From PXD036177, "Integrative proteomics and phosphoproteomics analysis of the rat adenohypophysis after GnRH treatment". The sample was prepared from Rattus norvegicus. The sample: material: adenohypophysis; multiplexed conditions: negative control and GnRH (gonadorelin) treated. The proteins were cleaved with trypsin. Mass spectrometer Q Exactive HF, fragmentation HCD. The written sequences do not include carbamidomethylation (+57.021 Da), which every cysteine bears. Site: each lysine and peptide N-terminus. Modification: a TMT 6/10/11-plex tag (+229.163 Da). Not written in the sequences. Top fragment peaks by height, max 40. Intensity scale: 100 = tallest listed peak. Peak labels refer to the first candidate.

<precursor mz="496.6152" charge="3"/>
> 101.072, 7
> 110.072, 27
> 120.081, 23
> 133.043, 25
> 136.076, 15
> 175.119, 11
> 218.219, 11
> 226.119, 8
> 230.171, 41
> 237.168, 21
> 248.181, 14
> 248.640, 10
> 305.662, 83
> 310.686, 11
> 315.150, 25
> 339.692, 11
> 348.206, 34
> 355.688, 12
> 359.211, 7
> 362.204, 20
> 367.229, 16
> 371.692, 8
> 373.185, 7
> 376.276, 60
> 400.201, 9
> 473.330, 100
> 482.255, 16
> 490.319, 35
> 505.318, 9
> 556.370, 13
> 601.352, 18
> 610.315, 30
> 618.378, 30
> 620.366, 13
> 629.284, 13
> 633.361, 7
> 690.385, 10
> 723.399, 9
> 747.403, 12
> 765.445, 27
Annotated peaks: 101.072 (Q immonium); 110.072 (H immonium); 120.081 (F immonium); 230.171 (whole tag); 248.640 (b2 2+); 305.662 (b3 2+); 359.211 (b1); 362.204 (b4 2+); 376.276 (y1); 490.319 (y2); 601.352 (y3-NH3); 610.315 (b3); 618.378 (y3); 723.399 (b4); 765.445 (y4)
Likeliest peptide: EHNIFQNK
Confidence: fairly high
Mods: only the fixed ones
Formula: C61[13C]8H108N16[15N]2O18
Calculated mass: 1486.8298 Da
Mass error: -4.1 ppm
Matched intensity: 50%
Bonds covered: 7 of 7
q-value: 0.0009
Organism: Rattus norvegicus
Neutral mass: 1486.824 Da